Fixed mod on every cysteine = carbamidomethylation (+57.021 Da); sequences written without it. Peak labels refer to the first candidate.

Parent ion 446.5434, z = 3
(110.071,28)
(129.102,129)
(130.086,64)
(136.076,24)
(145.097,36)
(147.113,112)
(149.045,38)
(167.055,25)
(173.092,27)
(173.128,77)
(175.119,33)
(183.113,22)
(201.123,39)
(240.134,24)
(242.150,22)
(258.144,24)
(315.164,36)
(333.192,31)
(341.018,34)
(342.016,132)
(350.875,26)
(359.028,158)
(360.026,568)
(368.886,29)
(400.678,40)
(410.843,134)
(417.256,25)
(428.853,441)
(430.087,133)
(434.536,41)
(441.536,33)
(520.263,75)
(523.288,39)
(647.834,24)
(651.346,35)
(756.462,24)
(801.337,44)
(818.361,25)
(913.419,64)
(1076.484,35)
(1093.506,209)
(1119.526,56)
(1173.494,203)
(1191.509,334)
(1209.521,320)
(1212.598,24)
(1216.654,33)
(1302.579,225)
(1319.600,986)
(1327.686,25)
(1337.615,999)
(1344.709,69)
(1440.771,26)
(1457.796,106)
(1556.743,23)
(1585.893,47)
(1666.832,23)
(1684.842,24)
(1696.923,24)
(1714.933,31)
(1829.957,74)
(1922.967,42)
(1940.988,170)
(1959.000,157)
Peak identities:
mz,ion
147.11,y1 +K
818.36,y6
520.26,b4
913.42,b7 +LIE[Cation:Ca]
1076.48,b8 +Y
1191.51,b9 +D
129.10,y1-H2O
130.09,y1-NH3
801.34,y6-NH3
400.68,y6-H2O²⁺
1173.49,b9-H2O
1337.62,parent
110.07,immonium H
136.08,immonium Y
Sequences that fit:
1. HRPELIEYDK and a calcium ion in place of two protons (+37.947 Da), position not fixed by the fragments (0.35)
2. something else (0.65)

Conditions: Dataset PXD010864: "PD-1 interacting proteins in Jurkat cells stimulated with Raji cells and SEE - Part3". Biological source: Homo sapiens. Recorded for this sample: strain: Jurkat T cells with Raji B cells; material: cell lysate; extract: Strep-Tactin affinity purification of PD-1 complexes. Enzyme used for proteolysis: trypsin. Spectrometer: Orbitrap Fusion Lumos. The software merged each recognised isotope cluster into one peak at charge 1.